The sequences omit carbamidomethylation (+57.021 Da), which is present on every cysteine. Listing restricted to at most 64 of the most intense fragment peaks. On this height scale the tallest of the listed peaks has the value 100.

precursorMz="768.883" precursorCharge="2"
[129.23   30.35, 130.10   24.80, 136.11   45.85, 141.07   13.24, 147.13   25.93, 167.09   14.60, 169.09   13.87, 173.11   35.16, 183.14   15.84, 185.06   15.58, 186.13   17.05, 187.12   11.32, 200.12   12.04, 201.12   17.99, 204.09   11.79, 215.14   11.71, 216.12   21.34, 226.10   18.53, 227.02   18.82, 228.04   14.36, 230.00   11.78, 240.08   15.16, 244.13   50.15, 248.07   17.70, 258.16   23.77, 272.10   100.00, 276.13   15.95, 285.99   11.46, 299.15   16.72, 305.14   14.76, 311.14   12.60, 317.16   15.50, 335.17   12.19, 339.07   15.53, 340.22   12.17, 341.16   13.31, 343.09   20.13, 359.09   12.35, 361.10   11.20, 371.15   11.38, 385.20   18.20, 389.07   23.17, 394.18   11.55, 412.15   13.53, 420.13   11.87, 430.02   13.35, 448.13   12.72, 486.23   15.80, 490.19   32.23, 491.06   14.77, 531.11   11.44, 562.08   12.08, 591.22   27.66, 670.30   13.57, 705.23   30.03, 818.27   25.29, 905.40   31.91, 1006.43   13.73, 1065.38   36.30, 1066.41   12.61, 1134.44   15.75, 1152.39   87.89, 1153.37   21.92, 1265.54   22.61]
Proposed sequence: DGVISCSINTTLEK
Reliability: almost certain, 99%
Modified residues: only the fixed ones | Chemical formula: C63H109N17O25S | Precursor neutral mass: 1535.751 Da
Ions assigned:
* 147.13 = y1+
* 173.11 = b2+
* 244.13 = a3+
* 272.10 = b3+
* 276.13 = y2+
* 371.15 = y3-H2O+
* 385.20 = b4+
* 389.07 = y3+
* 490.19 = y4+
* 591.22 = y5+
* 705.23 = y6+
* 818.27 = y7+
* 905.40 = y8+
* 1065.38 = y9+
* 1066.41 = y9+ isotope
* 1134.44 = y10-H2O+
* 1152.39 = y10+
* 1153.37 = y10+ isotope
* 1265.54 = y11+

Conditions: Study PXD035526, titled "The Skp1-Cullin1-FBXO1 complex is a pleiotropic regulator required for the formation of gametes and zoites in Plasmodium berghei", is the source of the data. Sample: Plasmodium berghei anka. Sample conditions: strain: ANKA; extract: anti-HA co-immunoprecipitation. Low-resolution MS/MS; allow 0.5 m/z on fragment masses.